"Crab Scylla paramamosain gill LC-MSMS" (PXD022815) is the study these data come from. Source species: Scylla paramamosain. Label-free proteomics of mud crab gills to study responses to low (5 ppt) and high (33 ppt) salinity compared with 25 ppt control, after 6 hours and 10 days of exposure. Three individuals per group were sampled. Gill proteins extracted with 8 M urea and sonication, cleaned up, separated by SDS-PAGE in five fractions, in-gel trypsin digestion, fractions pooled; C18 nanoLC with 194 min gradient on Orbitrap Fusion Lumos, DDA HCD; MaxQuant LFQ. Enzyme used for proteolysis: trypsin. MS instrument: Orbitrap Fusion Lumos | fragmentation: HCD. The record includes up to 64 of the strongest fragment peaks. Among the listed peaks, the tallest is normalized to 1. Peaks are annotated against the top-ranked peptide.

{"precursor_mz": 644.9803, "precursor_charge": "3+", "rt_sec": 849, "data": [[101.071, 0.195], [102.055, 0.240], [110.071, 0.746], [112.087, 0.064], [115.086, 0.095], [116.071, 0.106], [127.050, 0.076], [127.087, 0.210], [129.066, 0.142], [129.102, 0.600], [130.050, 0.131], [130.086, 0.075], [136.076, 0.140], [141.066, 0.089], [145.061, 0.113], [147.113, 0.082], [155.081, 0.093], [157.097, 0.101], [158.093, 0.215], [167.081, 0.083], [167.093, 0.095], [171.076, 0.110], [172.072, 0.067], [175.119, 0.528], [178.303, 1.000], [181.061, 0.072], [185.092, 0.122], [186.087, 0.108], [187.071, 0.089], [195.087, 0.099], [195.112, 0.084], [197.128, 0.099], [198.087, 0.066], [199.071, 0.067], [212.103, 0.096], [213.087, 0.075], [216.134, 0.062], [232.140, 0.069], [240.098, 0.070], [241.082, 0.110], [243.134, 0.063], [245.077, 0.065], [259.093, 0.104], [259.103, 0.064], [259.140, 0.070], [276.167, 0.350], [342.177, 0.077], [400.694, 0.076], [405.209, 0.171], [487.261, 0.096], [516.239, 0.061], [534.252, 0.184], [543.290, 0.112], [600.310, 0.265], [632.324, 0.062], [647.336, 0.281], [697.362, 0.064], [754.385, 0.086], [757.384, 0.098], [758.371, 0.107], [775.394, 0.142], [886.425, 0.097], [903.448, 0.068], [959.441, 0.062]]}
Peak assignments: 101.071 (imm Q), 102.055 (imm E), 112.087 (imm R-NH3), 129.102 (b2++), 158.093 (y1-NH3), 175.119 (y1), 259.103 (int. SGN), 259.140 (y2-NH3), 276.167 (y2), 405.209 (y3), 516.239 (y4-H2O), 534.252 (y4), 647.336 (y5), 757.384 (y6-H2O), 758.371 (y6-NH3), 775.394 (y6), 886.425 (y7-NH3), 903.448 (y7), 959.441 (b9)
Proposed peptides:
1. KKADEESGNAQQLEETR [99%]
Molecular formula: C77H129N25O33 | Mass error: +0.3 ppm | Share of listed intensity explained: 38% | Bond coverage: 9 of 16 | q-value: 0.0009 | Protein: Myosin motor domain-containing protein (O3P69_018921, A0AAW0SHC1) | Protein positions: 1038-1054 | Species: Scylla paramamosain | Observed mass: 1931.919 Da